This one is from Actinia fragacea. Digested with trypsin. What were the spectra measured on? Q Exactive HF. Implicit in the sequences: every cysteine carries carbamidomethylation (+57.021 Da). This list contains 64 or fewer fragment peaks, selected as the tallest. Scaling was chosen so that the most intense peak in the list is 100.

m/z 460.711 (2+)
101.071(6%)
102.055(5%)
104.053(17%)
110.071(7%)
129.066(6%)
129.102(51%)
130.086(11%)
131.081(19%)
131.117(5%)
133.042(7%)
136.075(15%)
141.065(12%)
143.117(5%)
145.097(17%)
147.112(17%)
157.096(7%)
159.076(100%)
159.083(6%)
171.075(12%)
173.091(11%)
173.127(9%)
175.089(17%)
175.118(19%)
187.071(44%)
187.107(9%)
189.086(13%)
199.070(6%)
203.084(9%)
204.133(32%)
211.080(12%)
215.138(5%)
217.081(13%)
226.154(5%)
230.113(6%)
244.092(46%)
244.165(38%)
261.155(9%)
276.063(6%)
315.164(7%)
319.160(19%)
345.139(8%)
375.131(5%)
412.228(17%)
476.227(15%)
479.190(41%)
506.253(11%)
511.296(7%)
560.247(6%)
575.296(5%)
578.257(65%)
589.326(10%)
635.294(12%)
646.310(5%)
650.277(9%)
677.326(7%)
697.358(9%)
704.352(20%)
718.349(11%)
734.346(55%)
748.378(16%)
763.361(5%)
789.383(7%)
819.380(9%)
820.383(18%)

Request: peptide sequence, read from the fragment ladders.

In neutral form, the 2+ precursor at m/z 460.711 has a mass of 919.407 Da.

y series, C-terminal residue first, counted from water plus a proton (19.018):
y1 147.112: +128.094 = K
y2 204.133: +57.021 = G
y3 319.160: +115.027 = D
y4 479.190: +160.030 = C(+57.02)
y5 578.257: +99.067 = V
y6 677.326: +99.069 = V
y7 734.346: +57.020 = G
From the last y ion to the intact peptide (MH+): 186.07 = tentatively W, or A + D, or E + G, order unknown

b fragments, read from the N-terminus, starting with one proton (1.007):
b(n) 187.071: +186.064 = tentatively W, or A + D, or E + G, order unknown
b(n) 244.092: +57.021 = G

The steps fix (186.064 Da)GVVCDGK, where a mass stands for residues that they leave open.

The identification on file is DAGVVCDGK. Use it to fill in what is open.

- DA: calculated 186.064, observed 186.064
Total: 919.407 Da calculated, 919.407 Da from the precursor.

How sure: 99%
Fragment assignments: {"y1": 147.112, "y2": 204.133, "y3": 319.160, "y4": 479.190, "y5": 578.257, "y6": 677.326, "y7": 734.346, "b2": 187.071, "b3": 244.092, "y1-18": 129.102, "y1-17": 130.086, "y2-17": 187.107, "y5-18": 560.247, "a2": 159.076, "internal-AG-28": 101.071, "internal-AG": 129.066, "internal-GV": 157.096, "internal-CD": 276.063, "internal-VCD": 375.131, "Imm-C(cam)": 133.042}